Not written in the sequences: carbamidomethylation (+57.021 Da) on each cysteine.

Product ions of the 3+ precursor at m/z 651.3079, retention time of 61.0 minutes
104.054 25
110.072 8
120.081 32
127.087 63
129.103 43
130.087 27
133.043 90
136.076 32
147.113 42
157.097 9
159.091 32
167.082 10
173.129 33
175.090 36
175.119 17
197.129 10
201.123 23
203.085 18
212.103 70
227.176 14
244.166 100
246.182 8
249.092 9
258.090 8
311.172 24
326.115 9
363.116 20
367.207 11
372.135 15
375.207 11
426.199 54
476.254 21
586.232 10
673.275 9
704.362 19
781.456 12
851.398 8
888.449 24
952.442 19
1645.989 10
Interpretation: AMCPNVDLVTM(+15.99)DITMPK - 0.99
Precursor error: +4.9 ppm
Explained intensity: 59%
Protein: Chemotaxis protein CheY (cheY, A0A0B7GSC5)
Position in protein: 67-83
Order taken from the database: A1-M2, P4-V6, D7-V9, D12-I13
Peak assignments: 147.11 [y1 +K] | 244.17 [y2 +P] | 375.21 [y3 +M] | 476.25 [y4 +T] | 704.36 [y6 +DI] | 851.40 [y7 +M(+15.99)] | 426.20 [y7++] | 952.44 [y8 +T] | 203.09 [b2 +AM] | 363.12 [b3 +C] | 673.28 [b6 +PNV] | 129.10 [y1-H2O] | 130.09 [y1-NH3] | 888.45 [y8-CH4SO] | 175.09 [a2] | 311.17 [int. PNV] | 372.14 [int. CPN] | 104.05 [M immonium] | 133.04 [C(cam) immonium]

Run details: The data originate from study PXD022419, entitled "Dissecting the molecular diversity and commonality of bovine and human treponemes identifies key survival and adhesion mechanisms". Recorded for this sample: material: cell pellet. The protease used was trypsin. The measurements were made on Q Exactive.